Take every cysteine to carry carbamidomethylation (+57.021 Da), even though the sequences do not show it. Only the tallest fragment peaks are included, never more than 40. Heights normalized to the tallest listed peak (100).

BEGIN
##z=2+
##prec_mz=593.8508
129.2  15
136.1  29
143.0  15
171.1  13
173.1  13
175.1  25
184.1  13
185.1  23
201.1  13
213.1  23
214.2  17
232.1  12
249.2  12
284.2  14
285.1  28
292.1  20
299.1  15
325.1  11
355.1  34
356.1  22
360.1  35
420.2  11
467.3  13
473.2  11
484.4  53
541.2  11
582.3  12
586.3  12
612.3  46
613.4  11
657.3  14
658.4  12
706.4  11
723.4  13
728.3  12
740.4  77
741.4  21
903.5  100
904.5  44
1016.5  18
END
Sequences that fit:
- GLIYQQPIVR, almost certain, 99%
Formula: C55H91N15O14; Calculated monoisotopic mass: 1185.6870 Da; Matched intensity: 54%; Backbone bonds with an ion: 6 of 9; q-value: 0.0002; Protein match: Metallophosphoesterase (Tery_0082, Q11A84); Protein positions: 109-118; Observed mass: 1185.687 Da
Fragment assignments: 136.1: Y immonium | 143.0: a2 | 171.1: b2 | 175.1: y1 | 284.2: b3 | 467.3: y4-NH3 | 484.4: y4 | 612.3: y5 | 613.4: y5 13C | 723.4: y6-NH3 | 740.4: y6 | 741.4: y6 13C | 903.5: y7 | 904.5: y7 13C | 1016.5: y8

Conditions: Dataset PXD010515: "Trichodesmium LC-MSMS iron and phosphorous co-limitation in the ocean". Sample from Trichodesmium erythraeum IMS101. The sample: strain: IMS101. The protease here was trypsin. The instrument was Orbitrap Fusion. MS2 resolution: low (0.5 m/z tolerance).